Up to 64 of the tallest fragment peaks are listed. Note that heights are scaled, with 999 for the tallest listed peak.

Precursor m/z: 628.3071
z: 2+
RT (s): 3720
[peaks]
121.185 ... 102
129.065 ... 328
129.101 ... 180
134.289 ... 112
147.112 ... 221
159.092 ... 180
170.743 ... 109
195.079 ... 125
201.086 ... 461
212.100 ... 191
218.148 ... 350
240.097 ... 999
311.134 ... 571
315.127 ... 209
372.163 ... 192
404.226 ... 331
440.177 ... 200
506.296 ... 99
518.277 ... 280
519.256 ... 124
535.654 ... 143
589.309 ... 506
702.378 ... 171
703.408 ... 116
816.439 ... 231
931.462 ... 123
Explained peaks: 129.10 is y1-H2O | 147.11 is y1 | 159.09 is immonium W | 201.09 is internal-AE | 212.10 is a2 | 218.15 is y2 | 240.10 is b2 | 311.13 is b3 | 315.13 is internal-AEN | 372.16 is internal-ANW | 404.23 is y3 | 440.18 is b4 | 518.28 is y4 | 589.31 is y5 | 816.44 is y7
Candidate: (-17.03)-QQAENLANWAK
Confidence in the match: almost certain
Formula: C55H82N16O18 | Theoretical neutral mass: 1254.5993 Da | Precursor mass error: +0.3 ppm | Bonds covered: 8 of 10 | Organism: Streptococcus pneumoniae | Residues whose order the peaks leave open: Q1-Q2, N5-L6

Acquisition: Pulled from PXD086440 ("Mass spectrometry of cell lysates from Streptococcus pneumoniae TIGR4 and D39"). The study's record names Streptococcus pneumoniae TIGR4 and Streptococcus pneumoniae D39. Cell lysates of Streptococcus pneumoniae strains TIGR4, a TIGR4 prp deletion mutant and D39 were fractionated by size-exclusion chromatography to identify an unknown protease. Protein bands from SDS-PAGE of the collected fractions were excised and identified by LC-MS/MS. Digestion enzyme: trypsin. Instrument: Q Exactive HF; fragmentation: HCD.